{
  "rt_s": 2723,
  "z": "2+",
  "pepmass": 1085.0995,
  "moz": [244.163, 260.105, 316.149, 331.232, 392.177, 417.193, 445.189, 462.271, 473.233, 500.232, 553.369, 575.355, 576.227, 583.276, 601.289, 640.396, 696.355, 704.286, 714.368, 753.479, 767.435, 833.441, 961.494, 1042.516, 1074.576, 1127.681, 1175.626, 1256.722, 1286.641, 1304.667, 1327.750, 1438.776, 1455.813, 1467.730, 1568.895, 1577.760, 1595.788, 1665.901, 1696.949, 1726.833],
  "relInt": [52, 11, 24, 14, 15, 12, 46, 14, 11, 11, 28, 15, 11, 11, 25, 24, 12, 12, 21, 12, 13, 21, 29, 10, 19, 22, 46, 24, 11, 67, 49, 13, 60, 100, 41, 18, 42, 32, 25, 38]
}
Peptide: SGSLQQIQAEFQVISPLVPK
Confidence: 99%
Mods: none
Precursor mass error: +0.2 ppm
Order taken from the database: S1-Q5, F11-V13, P16-V18, P19-K20
Peak labels:
y2+	244.16
y5+	553.37
y6+	640.40
y7+	753.48
y10+	1127.68
y11+	1256.72
y12+	1327.75
y13+	1455.81
y14+	1568.90
y15+	1696.95
b5+	473.23
b6+	601.29
b7+	714.37
b10+	1042.52
y13-NH3+	1438.78
b6-H2O+	583.28
b7-H2O+	696.36
Probably co-isolated: SDLEMQYETLQEELMALK (2+), giving b3+ 316.15, y3+ 331.23, b4+ 445.19, y4+ 462.27, y5+ 575.36, b5+ 576.23, b6+ 704.29, y7+ 833.44, y8+ 961.49, y9+ 1074.58, y10+ 1175.63, y11+ 1304.67, y12+ 1467.73, y13+ 1595.79, y14+ 1726.83

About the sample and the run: Biological source: Arabidopsis thaliana. Digestion was done with trypsin.